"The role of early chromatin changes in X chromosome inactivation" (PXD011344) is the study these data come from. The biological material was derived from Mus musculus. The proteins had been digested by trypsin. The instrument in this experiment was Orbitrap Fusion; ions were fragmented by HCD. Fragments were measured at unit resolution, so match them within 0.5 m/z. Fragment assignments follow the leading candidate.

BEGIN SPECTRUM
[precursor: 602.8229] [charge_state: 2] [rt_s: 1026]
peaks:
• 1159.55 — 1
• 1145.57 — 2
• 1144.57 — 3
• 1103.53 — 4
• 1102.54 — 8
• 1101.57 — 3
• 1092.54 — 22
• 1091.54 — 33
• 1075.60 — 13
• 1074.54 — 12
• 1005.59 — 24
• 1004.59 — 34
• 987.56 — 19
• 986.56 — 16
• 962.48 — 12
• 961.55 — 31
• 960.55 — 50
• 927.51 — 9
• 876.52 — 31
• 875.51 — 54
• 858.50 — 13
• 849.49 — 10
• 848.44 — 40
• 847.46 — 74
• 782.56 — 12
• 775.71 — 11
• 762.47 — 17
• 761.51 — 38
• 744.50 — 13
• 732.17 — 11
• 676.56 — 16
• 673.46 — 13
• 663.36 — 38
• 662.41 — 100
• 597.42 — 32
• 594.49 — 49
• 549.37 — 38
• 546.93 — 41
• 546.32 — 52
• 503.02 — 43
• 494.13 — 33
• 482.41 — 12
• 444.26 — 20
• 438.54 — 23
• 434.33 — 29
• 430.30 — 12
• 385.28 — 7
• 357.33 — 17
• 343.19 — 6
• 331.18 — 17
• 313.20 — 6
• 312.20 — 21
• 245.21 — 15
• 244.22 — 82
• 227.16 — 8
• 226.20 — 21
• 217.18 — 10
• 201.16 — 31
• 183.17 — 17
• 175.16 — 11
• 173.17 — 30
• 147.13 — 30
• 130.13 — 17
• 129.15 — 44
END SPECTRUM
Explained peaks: 129.15 y1-H2O | 147.13 y1 | 173.17 a2 | 183.17 b2-H2O | 201.16 b2 | 312.20 b3-H2O | 434.33 y3 | 438.54 y7^2+ | 444.26 b4 | 503.02 y8^2+ | 546.32 y9^2+ | 549.37 y4 | 662.41 y5 | 663.36 y5 iso1 | 744.50 y6-NH3 | 761.51 y6 | 762.47 y6 iso1 | 858.50 y7-NH3 | 875.51 y7 | 876.52 y7 iso1 | 927.51 b8 | 986.56 y8-H2O | 987.56 y8-NH3 | 1004.59 y8 | 1005.59 y8 iso1 | 1074.54 y9-NH3 | 1091.54 y9 | 1092.54 y9 iso1
Putative peptide: LSENVIDRMK
Confidence: very high
Modifications: none
Theoretical neutral mass: 1203.6282 Da
Error: +2.6 ppm
Intensity explained: 54%
Source protein: MICOS complex subunit Mic19 (Chchd3, Q9CRB9)
Position in protein: 28-37
Order taken from the database: none